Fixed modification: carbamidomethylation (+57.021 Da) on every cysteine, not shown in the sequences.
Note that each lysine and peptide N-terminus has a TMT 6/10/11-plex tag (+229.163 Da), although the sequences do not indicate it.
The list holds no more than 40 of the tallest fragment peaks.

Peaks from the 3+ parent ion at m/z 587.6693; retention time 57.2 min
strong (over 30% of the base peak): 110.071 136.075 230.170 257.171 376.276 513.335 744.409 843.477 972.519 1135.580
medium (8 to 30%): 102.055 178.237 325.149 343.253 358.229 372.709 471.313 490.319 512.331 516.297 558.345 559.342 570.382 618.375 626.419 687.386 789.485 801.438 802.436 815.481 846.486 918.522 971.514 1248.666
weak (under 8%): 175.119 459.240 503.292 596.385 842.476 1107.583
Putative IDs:
1) QISEGVEYIHK, 0.99
PTMs: only the fixed ones
Theoretical neutral mass: 1759.9874 Da
Precursor error: -0.8 ppm
Backbone bonds with an ion: 10 of 10
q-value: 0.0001
Taxon: Felis catus
Precursor neutral mass: 1759.986 Da
Assigned peaks:
102.06 → immonium E
110.07 → immonium H
136.08 → immonium Y
230.17 → cleaved tag
257.17 → y2 2+
358.23 → b1
376.28 → y1
471.31 → b2
513.34 → y2
558.35 → b3
626.42 → y3
687.39 → b4
744.41 → b5
789.49 → y4
815.48 → a6
843.48 → b6
918.52 → y5
972.52 → b7
1107.58 → a8
1135.58 → b8
1248.67 → b9

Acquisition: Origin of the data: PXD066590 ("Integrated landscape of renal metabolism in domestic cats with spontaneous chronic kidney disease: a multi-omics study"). The sample material stems from Felis catus. Sample details: material: kidney medulla. The protein sample was treated with trypsin for digestion. Recorded on Orbitrap Fusion Lumos.